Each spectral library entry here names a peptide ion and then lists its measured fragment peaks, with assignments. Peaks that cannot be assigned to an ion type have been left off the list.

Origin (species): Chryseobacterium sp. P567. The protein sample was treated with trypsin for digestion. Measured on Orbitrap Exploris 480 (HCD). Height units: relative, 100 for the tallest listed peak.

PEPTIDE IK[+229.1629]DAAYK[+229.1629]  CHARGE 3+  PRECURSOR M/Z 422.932
136.0755 42 immonium Y
159.0763 15 internal DA-CO
187.0712 15 internal DA
230.1700 47 intact tag
236.1782 8 b_2^2+
258.1082 4 internal DAA
270.1731 5 y_2^2+
293.6916 33 b_3^2+
359.2493 2 y_1-NH3
376.2755 81 y_1
471.3487 18 b_2
473.2917 32 internal K[+229.1629]D
539.3386 100 y_2
544.3287 12 internal K[+229.1629]DA
577.3521 16 y_6^2+
586.3756 50 b_3
610.3755 54 y_3
615.3655 12 internal K[+229.1629]DAA
629.4195 3 a_4
657.4120 14 b_4
681.4126 6 y_4
700.4536 5 a_5
728.4496 9 b_5
796.4388 4 y_5
ID confidence: 99%

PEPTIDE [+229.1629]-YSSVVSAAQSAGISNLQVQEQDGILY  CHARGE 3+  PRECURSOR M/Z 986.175
136.0755 10 immonium Y
159.0767 10 internal SA
182.0811 24 y_1
198.0874 12 internal QS-H2O
200.1030 16 internal AQ
216.0979 12 internal QS
228.1342 16 internal NL
230.1134 9 internal SAA
230.1701 17 intact tag
240.0981 12 internal QE-H2O
242.1497 12 internal LQ
258.1083 19 internal QE
286.1402 15 internal DGI
295.1652 53 y_2
301.1140 13 internal QDG
315.1667 15 internal ISN
356.1934 10 internal NLQ
386.1687 10 internal QEQ
443.2249 9 internal SNLQ
462.2555 20 b_2-H2O
567.2975 23 b_3
666.3658 76 b_4
765.4338 100 b_5
834.4540 31 b_6-H2O
852.4663 49 b_6
905.4929 27 b_7-H2O
923.5035 62 b_7
994.5403 78 b_8
1122.5981 42 b_9
1209.6287 20 b_10
1262.6592 11 b_11-H2O
1280.6707 14 b_11
1337.6887 24 b_12
1450.7798 14 b_13
ID confidence: 99%

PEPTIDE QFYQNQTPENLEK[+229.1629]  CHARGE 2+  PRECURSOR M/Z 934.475
120.0806 6 immonium F
136.0756 65 immonium Y
227.1029 4 internal PE
230.1701 25 intact tag
243.1085 14 internal QN
248.1390 28 a_2
258.1237 14 b_2-H2O
259.1074 3 b_2-NH3
276.1339 18 b_2
292.1288 22 internal YQ
341.1450 8 internal PEN
344.1563 4 internal NQT
371.1676 3 internal QNQ
376.2756 38 y_1
406.1728 6 internal YQN
421.1870 8 b_3-H2O
422.1665 8 b_3-NH3
439.1967 20 b_3
487.3089 4 y_2-H2O
505.3180 32 y_2
549.2454 5 b_4-H2O
618.4017 18 y_3
664.2753 6 b_5-NH3
681.3032 4 b_5
732.4449 20 y_4
791.3470 3 b_6-H2O
861.4874 5 y_5
925.9655 9 precursor-NH3^2+
958.5390 100 y_6
1059.5861 23 y_7
1060.5896 25 y_7 M+1
1170.6202 6 y_8-NH3
1171.6279 6 y_8-NH3 M+1
1187.6464 4 y_8
1301.6887 5 y_9
1412.7272 3 y_10-NH3
1413.7260 5 y_10-NH3 M+1
ID confidence: 99%

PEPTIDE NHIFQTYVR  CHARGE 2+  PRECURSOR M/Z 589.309
110.0711 44 immonium H
112.0867 3 immonium R-NH3
120.0806 5 immonium F
136.0756 7 immonium Y
158.0924 3 y_1-NH3
175.1188 29 y_1
223.1553 13 internal HI-CO
224.1143 14 a_2
235.0825 78 b_2-NH3
251.1499 7 internal HI
252.1090 94 b_2
257.1612 8 y_2-NH3
265.1183 3 internal TY
274.1873 3 y_2
276.1344 7 internal FQ
347.1818 5 b_3-H2O
348.1669 7 b_3-NH3
365.1933 18 b_3
377.1824 5 internal FQT
420.2247 4 y_3-NH3
437.2511 4 y_3
521.2721 3 y_4-NH3
532.2880 3 y_8^2+
538.2978 10 y_4
580.7961 3 precursor-NH3^2+
649.3269 5 y_5-NH3
666.3569 16 y_5
795.4142 3 y_6-H2O
796.3996 5 y_6-NH3
813.4238 100 y_6
909.4846 3 y_7-NH3
926.5084 70 y_7
ID confidence: 99%

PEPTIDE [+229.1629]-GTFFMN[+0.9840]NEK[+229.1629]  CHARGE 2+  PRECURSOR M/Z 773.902
120.0806 25 immonium F
230.1700 100 intact tag
287.1918 6 b_1
376.2757 49 y_1
388.2392 8 b_2
505.3169 9 y_2
507.3127 6 a_3
535.3071 12 b_3
619.3609 37 y_3
654.3813 7 a_4
682.3756 15 b_4
734.3873 15 y_4
865.4280 8 y_5
928.4413 31 b_6
1012.4948 7 y_6
1042.4784 5 b_7
ID confidence: 99%